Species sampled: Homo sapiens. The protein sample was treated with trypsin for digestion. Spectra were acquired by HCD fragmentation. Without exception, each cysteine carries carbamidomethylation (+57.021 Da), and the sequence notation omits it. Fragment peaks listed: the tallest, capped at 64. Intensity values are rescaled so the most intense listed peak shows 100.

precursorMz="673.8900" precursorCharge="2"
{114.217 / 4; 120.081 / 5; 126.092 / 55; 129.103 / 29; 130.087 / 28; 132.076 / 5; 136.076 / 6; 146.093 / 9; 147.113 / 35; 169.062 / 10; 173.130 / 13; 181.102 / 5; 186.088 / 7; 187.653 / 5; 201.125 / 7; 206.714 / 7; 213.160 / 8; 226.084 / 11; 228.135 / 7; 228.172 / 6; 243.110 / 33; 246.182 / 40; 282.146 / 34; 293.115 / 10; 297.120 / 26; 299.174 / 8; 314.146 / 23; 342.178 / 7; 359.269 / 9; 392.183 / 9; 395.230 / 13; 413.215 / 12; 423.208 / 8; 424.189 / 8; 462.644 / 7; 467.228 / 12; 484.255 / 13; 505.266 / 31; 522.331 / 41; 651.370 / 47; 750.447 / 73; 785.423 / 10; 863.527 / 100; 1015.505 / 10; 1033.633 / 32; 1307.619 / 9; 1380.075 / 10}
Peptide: ANQK(+42.01)LVEYIVK
Estimated confidence: 99%
Mods: acetylation on K4; Chemical formula: C62H103N15O18; Matched intensity: 78%; Source protein: PWWP domain-containing DNA repair factor 3A (PWWP3A, Q2TAK8); Protein positions: 571-581; Species: Homo sapiens; Measured neutral mass: 1345.765 Da
Marked peaks:
147.11	y1
246.18	y2
359.27	y3
522.33	y4
651.37	y5
750.45	y6
863.53	y7
1033.63	y8
186.09	b2
314.15	b3
484.26	b4
299.17	b5²⁺
129.10	y1-H2O
130.09	y1-NH3
228.17	y2-H2O
169.06	b2-NH3
297.12	b3-NH3
467.23	b4-NH3
213.16	int. LV
243.11	int. NQ
293.12	int. EY
392.18	int. VEY
413.22	int. NQK(+42.01)
505.27	int. LVEY
126.09	imm K(ac)-NH3
136.08	imm Y